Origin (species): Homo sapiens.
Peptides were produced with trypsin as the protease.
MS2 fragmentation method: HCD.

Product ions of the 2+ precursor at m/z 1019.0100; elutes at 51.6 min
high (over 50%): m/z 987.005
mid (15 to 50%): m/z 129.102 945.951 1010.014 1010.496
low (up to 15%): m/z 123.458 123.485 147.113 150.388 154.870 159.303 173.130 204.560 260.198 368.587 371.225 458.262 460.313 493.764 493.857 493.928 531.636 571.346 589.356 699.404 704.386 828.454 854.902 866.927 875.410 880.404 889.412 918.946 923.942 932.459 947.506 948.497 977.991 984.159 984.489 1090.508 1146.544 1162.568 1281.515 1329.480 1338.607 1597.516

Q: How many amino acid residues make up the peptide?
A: A total of 17 residues.

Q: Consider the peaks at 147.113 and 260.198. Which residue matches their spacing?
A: Taking the difference yields 113.085, in agreement with leucine or isoleucine (L/I), residue mass 113.084.

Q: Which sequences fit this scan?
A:
* SLKELQEM(+15.99)DKDDESLIK, 0.99

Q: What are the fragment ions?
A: 129.102 = y(1)-18, 147.113 = y(1), 173.130 = a(2), 260.198 = y(2), 458.262 = b(4), 460.313 = y(4), 571.346 = b(5), 589.356 = y(5), 699.404 = b(6), 704.386 = y(6), 828.454 = b(7), 854.902 = y(14)^2, 880.404 = b(15)-18^2, 889.412 = b(15)^2, 918.946 = y(15)^2, 945.951 = b(16)^2, 947.506 = y(8), 987.005 = p-64^2, 1010.496 = p-17^2, 1090.508 = b(9), 1338.607 = y(11)

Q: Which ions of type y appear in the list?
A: y1, y2, y4, y5, y6, y8, y11, y14 and y15.

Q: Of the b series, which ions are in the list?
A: b4, b5, b6, b7, b9, b15 and b16.

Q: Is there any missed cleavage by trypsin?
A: 2 (after K3 and K10).

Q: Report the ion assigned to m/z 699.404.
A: m/z 699.404 is assigned as b(6), that is, the first 6 residues (SLKELQ), charge 1+.